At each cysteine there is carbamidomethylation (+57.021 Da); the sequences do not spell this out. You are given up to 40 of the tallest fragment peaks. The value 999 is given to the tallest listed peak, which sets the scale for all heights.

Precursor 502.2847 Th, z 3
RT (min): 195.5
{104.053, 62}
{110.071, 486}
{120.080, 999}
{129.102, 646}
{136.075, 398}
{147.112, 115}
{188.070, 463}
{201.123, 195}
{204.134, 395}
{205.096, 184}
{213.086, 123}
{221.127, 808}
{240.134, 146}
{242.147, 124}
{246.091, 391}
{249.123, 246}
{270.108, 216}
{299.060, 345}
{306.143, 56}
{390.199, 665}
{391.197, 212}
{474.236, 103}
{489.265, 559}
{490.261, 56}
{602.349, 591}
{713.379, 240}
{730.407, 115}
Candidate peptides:
1. TFAAVTALQLVGEGK, probability 99%
Mods: none
Formula: C68H113N17O21
Explained intensity: 67%
Protein: Carboxylesterase (estC, Q88NS7)
Location: 71-85
Species: Pseudomonas putida
Precursor neutral mass: 1503.832 Da
Stretches of unproven order: T1-F2, T6-L8, G12-E13
Identified fragments: F immonium = 120.080, y1-H2O+ = 129.102, y1+ = 147.112, int(VT) = 201.123, y2+ = 204.134, a2+ = 221.127, int(LQ) = 242.147, b2+ = 249.123, y4+ = 390.199, b4+ = 391.197, y5+ = 489.265, b5+ = 490.261, y6+ = 602.349, y7-NH3+ = 713.379, y7+ = 730.407

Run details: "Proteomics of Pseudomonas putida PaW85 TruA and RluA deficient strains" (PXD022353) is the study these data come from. Taxonomy: Pseudomonas putida KT2440. Experimental condition: strain: PaW85 (KT2440 isogenic); material: whole cells; genotype: wild type; medium: M9 glucose + casamino acids; time: mid-log phase. The digestion used trypsin. For these measurements the instrument was LTQ Orbitrap XL.